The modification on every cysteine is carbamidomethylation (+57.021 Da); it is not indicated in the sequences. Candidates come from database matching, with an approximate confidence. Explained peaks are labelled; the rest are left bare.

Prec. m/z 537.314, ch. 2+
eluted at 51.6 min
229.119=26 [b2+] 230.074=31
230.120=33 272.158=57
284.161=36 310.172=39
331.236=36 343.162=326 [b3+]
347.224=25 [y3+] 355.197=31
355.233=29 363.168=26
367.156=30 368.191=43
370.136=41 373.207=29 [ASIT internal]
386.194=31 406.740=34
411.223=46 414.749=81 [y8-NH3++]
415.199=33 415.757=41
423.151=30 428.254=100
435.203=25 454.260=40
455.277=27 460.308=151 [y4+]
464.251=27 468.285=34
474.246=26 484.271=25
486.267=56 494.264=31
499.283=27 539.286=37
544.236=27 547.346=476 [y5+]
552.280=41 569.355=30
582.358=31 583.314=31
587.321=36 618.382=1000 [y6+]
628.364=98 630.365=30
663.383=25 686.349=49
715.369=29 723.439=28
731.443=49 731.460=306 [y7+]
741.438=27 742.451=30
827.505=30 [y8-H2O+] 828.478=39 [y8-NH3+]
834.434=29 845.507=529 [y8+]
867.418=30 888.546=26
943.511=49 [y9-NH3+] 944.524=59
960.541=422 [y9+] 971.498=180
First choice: LDNLASITVK
Estimated confidence: confident, 99%
Not ruled out: none in contention
Theoretical neutral mass: 1072.6128 Da
Intensity explained: 64%
Bond coverage: 7 of 9
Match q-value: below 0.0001
Neutral mass: 1072.613 Da

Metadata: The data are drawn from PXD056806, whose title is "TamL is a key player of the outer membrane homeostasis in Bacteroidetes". The sample was taken from Flavobacterium johnsoniae. The sample was digested using trypsin. What were the spectra measured on? timsTOF Pro.